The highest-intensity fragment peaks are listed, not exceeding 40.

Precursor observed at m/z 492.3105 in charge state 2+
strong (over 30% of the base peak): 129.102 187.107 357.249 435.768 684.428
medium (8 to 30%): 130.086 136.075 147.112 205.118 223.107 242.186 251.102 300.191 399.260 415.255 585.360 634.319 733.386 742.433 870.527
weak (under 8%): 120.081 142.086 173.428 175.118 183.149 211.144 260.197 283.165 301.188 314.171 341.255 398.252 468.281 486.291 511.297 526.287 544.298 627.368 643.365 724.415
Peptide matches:
1. IK(cm)VVEPLK: 75%
What each peak is: 129.102 is y1-18 | 130.086 is y1-17 | 147.112 is y1 | 183.149 is internal PL-28 | 211.144 is internal PL | 242.186 is y2-18 | 260.197 is y2 | 283.165 is b2-17 | 300.191 is b2 | 357.249 is y3 | 399.260 is b3 | 435.768 is y7(2+) | 468.281 is y4-18 | 486.291 is y4 | 585.360 is y5 | 627.368 is b5 | 684.428 is y6 | 870.527 is y7

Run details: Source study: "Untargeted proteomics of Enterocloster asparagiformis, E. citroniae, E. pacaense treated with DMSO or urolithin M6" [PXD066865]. Conditions of this sample: material: cell lysate; treatment: vehicle (DMSO); time: 4 h. Proteins were digested with trypsin. Acquisition instrument: Orbitrap Fusion.